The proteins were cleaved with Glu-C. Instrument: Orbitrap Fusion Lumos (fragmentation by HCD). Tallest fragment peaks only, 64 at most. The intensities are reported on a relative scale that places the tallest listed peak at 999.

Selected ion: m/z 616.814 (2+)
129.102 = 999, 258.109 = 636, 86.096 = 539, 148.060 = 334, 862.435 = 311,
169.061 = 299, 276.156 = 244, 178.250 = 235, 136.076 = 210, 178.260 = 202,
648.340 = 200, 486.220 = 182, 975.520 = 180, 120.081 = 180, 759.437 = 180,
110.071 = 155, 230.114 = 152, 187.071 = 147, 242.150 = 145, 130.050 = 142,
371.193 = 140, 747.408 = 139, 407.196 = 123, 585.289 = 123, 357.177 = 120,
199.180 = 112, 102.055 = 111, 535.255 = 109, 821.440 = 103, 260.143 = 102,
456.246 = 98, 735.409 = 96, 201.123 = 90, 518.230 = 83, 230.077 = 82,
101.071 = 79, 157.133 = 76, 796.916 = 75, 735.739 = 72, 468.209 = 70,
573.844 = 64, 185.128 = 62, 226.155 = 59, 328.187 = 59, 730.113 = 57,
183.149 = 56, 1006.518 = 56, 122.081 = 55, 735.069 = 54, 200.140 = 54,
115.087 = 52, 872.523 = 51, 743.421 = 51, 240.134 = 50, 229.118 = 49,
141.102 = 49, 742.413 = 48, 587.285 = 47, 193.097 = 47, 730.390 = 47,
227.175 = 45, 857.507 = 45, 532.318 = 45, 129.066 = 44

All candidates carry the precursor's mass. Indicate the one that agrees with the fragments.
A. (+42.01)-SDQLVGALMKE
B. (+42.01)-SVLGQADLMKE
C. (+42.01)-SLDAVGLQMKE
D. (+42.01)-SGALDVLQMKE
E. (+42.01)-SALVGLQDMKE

The answer is (+42.01)-SGALDVLQMKE, option D. Matched b and y ions: 8 for A, 5 for B, 7 for C, 14 for D and 4 for E.

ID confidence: confident, 99%
Fragment matches:
m/z 86.10: imm L/I
m/z 101.07: imm Q
m/z 102.06: a1
m/z 129.07: internal GA
m/z 130.05: b1
m/z 148.06: y1
m/z 157.13: internal AL-CO
m/z 169.06: b2-H2O
m/z 185.13: internal AL
m/z 187.07: b2
m/z 201.12: internal LD-CO
m/z 229.12: internal LD
m/z 230.11: a3
m/z 242.15: internal LQ
m/z 258.11: b3
m/z 260.14: internal MK
m/z 276.16: y2
m/z 328.19: internal LDV
m/z 357.18: internal GALD
m/z 371.19: b4
m/z 407.20: y3
m/z 456.25: internal DVLQ
m/z 468.21: b5-H2O
m/z 486.22: b5
m/z 518.23: y4-NH3
m/z 535.26: y4
m/z 585.29: b6
m/z 648.34: y5
m/z 747.41: y6
m/z 862.44: y7
m/z 975.52: y8